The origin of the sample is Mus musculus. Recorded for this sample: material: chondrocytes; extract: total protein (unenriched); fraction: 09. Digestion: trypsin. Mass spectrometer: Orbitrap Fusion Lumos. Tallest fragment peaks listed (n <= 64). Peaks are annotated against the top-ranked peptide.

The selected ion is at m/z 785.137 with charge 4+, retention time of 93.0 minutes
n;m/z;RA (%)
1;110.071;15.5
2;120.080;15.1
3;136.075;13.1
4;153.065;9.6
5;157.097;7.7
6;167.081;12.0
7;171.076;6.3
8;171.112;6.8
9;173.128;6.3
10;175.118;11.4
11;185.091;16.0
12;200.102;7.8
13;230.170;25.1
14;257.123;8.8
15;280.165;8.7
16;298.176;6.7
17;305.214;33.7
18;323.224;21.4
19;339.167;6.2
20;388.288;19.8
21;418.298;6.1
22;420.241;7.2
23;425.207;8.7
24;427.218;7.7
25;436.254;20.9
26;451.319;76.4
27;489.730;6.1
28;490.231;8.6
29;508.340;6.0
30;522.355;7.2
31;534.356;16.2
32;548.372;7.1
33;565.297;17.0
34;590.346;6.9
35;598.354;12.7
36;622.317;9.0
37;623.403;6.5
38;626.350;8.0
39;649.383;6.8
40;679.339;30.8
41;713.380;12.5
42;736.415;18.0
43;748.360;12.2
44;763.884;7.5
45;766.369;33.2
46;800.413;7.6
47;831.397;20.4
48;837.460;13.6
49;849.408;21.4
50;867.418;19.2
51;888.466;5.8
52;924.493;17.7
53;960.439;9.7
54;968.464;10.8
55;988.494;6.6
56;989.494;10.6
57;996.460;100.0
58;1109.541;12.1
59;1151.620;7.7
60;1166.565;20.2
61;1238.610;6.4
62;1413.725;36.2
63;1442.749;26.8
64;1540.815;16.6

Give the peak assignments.
ion	m/z
b(7)	996.46
y(1)	451.32
tag ion	305.21
b(5)	766.37
b(4)	679.34
b(6)-H2O	849.41
b(1)	436.25
b(9)	1166.57
b(6)	867.42
y(4)-CH4SO	736.42
y(6)-CH4SO	924.49
b(2)	565.30
y(2)-CH4SO	534.36
internal PS	185.09
y(5)-CH4SO	837.46
y(2)	598.35
y(3)	713.38
b(5)-H2O	748.36
b(8)	1109.54
internal PS-H2O	167.08
a(7)	968.46
b(3)	622.32
internal GAQ	257.12
internal PSL-H2O	280.17
internal AQ	200.10
y(9)-CH4SO	1151.62
internal PS-CO	157.10
internal PSLE	427.22
y(4)	800.41
y(12)-H2O^2	763.88
internal IG	171.11
y(3)-CH4SO	649.38
internal PSL	298.18
y(6)	988.49

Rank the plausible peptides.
{"(tmtpro)-MEGGSTEIGAQMPSLEGGLSTSDM(ox)K(tmtpro)": "99%"}

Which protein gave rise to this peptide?
AHNAK nucleoprotein (Ahnak, E9Q616), residues 5028 to 5052.

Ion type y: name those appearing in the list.
y1, y2, y3, y4 and y6.

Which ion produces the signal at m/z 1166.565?
Ion b(9) is the peak at m/z 1166.565: the first 9 residues (MEGGSTEIG), charge 1+.

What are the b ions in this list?
b1, b2, b3, b4, b5, b6, b7, b8 and b9.